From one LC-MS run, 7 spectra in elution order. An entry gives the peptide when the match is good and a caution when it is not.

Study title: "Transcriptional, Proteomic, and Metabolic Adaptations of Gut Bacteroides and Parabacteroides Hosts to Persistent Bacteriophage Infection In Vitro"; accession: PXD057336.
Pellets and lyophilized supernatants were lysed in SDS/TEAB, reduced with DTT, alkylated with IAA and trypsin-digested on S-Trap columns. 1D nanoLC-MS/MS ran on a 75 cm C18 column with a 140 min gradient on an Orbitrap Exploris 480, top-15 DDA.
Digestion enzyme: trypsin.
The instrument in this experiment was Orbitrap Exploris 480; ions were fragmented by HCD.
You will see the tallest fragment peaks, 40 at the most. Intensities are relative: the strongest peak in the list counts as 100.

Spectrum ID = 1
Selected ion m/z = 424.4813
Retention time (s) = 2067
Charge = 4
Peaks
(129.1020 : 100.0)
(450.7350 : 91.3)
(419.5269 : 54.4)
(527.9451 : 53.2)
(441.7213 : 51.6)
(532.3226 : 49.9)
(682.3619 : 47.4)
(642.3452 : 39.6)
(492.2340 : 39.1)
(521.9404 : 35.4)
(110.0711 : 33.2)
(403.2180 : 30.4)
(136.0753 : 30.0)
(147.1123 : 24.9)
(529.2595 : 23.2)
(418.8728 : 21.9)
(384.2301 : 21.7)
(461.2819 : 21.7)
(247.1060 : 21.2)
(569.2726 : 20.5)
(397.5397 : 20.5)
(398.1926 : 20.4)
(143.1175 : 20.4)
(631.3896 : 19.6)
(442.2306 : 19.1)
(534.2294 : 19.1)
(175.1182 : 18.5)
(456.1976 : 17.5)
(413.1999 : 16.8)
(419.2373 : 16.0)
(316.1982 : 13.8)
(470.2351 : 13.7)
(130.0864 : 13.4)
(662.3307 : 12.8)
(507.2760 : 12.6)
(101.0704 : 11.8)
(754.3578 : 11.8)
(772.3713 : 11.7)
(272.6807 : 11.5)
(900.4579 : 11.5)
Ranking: {"IGRGPGSGLGGTSTRGHK": 0.90}
Identified fragments:
m/z 110.07: imm. H
m/z 129.10: y1-H2O
m/z 130.09: y1-NH3
m/z 143.12: a2
m/z 147.11: y1
m/z 384.23: b4
m/z 450.74: y9 2+
m/z 507.28: y10 2+
m/z 527.95: y17 3+
m/z 682.36: b8
m/z 900.46: y9

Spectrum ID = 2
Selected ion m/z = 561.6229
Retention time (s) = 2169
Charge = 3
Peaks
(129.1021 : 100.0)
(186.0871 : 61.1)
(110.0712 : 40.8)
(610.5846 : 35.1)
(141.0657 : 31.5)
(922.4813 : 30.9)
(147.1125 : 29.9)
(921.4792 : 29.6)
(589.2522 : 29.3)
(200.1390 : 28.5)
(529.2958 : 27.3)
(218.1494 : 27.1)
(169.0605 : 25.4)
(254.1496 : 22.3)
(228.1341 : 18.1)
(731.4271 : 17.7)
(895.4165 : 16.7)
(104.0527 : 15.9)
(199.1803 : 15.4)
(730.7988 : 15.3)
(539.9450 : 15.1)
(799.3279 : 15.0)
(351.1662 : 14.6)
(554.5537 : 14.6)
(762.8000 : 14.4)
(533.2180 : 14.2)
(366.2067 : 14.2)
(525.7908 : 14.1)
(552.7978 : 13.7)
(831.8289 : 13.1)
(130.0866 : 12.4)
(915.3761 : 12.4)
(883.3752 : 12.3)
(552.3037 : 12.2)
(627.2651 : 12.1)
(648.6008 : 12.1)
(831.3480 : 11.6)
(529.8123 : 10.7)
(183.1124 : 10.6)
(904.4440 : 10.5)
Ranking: {"MDYKKTNAPGTTVTR": 0.60, "another sequence or form": 0.40}
Identified fragments:
m/z 104.05: imm. M
m/z 366.21: y7 2+

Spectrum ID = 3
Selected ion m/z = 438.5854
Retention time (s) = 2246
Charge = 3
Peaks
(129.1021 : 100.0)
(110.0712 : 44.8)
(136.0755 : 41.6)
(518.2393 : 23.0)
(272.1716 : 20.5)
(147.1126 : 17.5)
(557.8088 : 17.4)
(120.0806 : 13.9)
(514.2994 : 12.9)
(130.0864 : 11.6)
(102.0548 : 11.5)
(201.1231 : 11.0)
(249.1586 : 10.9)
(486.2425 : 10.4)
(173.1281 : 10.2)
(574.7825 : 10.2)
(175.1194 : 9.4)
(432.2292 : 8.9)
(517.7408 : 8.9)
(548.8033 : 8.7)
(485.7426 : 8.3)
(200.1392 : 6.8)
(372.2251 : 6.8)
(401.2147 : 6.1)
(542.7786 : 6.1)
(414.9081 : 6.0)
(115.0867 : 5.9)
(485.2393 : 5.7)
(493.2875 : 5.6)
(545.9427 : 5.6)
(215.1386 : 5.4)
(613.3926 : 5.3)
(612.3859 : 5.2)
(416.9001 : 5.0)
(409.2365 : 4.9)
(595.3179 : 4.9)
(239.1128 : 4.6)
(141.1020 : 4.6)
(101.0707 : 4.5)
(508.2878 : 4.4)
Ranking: {"AKELETKIEPR": 0.99}
Identified fragments:
m/z 102.05: imm. E
m/z 175.12: y1
m/z 200.14: b2
m/z 272.17: y2
m/z 372.23: y6 2+
m/z 401.21: y3
m/z 414.91: y10 3+
m/z 493.29: y8 2+
m/z 514.30: y4
m/z 548.80: y9-H2O 2+
m/z 557.81: y9 2+

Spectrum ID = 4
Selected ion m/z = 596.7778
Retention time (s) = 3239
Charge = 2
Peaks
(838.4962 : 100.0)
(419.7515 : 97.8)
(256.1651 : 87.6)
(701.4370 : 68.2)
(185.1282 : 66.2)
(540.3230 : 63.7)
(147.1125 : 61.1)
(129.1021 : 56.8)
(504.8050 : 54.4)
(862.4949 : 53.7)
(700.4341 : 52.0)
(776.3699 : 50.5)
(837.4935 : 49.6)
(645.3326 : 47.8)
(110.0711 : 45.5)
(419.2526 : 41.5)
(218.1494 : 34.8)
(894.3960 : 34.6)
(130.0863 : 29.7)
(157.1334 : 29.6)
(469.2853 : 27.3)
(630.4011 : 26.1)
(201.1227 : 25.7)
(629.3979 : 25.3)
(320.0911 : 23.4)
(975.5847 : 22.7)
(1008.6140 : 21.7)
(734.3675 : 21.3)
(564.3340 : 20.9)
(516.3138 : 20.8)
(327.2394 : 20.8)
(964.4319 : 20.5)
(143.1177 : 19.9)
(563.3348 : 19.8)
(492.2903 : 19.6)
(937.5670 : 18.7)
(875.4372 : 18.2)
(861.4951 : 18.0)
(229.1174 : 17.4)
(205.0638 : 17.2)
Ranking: {"LDDTWDATAGK": 0.60, "another sequence or form": 0.40}
Identified fragments:
m/z 129.10: y1-H2O
m/z 130.09: y1-NH3
m/z 147.11: y1
m/z 201.12: a2
m/z 229.12: b2
m/z 964.43: y9
Probably mixed in: IAAVHAIANLAK, 2+, precursor 596.36. Ions: b2 185.13, y2 218.15, b3 256.17, b5 492.29, y5 516.31, y6 629.40, y7 700.43, y8 837.49, b9 861.50

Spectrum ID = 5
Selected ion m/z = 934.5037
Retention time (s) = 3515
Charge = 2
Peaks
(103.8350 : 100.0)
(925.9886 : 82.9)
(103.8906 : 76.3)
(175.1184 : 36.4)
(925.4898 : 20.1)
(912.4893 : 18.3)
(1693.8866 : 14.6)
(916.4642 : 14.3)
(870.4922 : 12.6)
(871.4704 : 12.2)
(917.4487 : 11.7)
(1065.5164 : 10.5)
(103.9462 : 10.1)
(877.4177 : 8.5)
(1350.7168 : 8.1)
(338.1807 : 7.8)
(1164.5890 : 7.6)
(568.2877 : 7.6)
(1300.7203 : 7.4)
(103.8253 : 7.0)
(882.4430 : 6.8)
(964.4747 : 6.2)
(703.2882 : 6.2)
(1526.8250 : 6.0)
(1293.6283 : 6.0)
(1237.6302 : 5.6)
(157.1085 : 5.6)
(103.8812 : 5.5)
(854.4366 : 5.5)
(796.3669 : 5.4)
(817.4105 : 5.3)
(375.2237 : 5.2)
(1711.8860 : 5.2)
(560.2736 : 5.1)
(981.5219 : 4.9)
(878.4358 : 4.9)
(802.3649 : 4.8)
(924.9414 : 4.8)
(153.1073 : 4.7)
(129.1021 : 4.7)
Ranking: {"RANPENTVVGQAITLER": 0.99}
Identified fragments:
m/z 157.11: y1-H2O
m/z 175.12: y1
m/z 568.29: b5
m/z 882.44: b8
m/z 925.49: precursor-H2O 2+
m/z 925.99: precursor-NH3 2+
m/z 964.47: b9-NH3
m/z 981.52: b9
m/z 1237.63: b12
m/z 1300.72: y12
m/z 1350.72: b13
m/z 1526.83: y14
m/z 1693.89: b16
m/z 1711.89: y16

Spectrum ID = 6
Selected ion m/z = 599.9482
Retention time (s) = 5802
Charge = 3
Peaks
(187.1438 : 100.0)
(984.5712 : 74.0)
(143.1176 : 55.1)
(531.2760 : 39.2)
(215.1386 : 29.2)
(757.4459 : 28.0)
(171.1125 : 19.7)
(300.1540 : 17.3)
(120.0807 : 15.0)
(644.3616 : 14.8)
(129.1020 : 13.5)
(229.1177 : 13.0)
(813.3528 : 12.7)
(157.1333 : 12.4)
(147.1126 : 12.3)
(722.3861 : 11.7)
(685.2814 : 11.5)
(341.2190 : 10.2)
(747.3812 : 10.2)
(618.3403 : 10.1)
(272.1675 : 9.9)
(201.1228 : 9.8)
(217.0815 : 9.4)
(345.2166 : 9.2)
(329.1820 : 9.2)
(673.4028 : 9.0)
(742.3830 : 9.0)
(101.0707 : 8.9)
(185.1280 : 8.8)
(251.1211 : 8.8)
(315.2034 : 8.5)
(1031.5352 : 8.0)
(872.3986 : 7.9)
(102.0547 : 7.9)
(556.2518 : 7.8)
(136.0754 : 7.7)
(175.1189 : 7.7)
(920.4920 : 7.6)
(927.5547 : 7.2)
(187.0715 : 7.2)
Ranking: {"IAGDDLTADIQEYMSR": 0.90}
Identified fragments:
m/z 101.07: imm. Q
m/z 102.05: imm. E
m/z 136.08: imm. Y
m/z 157.13: a2
m/z 175.12: y1
m/z 185.13: b2
m/z 556.25: y4
m/z 813.35: y6
m/z 872.40: b9
Probably mixed in: TIGGIIIPDTAK, 2+, precursor 599.86. Ions: y1 147.11, b2 215.14, b4 329.18, y5 531.28, y6 644.36, y7 757.45, y9 927.55, y10 984.57

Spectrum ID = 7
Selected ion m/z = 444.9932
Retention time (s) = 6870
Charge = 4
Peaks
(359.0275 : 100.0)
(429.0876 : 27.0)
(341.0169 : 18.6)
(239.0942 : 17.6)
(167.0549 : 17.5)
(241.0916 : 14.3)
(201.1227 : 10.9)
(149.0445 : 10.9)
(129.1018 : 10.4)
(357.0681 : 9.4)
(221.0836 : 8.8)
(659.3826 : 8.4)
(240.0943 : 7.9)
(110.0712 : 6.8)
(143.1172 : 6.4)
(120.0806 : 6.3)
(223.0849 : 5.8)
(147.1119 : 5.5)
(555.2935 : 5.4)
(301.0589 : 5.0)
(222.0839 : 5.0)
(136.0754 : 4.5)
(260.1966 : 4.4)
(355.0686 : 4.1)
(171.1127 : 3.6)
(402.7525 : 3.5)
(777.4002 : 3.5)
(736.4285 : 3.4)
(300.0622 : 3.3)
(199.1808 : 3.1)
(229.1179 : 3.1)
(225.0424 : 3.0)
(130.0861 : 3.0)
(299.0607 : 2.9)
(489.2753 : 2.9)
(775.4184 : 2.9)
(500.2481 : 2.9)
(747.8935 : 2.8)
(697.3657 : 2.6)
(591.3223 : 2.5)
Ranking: {"LGLTKEDFHAIYELK": 0.90}
Identified fragments:
m/z 110.07: imm. H
m/z 120.08: imm. F
m/z 129.10: y1-H2O
m/z 130.09: y1-NH3
m/z 136.08: imm. Y
m/z 143.12: a2
m/z 147.11: y1
m/z 171.11: b2
m/z 260.20: y2
m/z 555.29: y14 3+
m/z 736.43: y6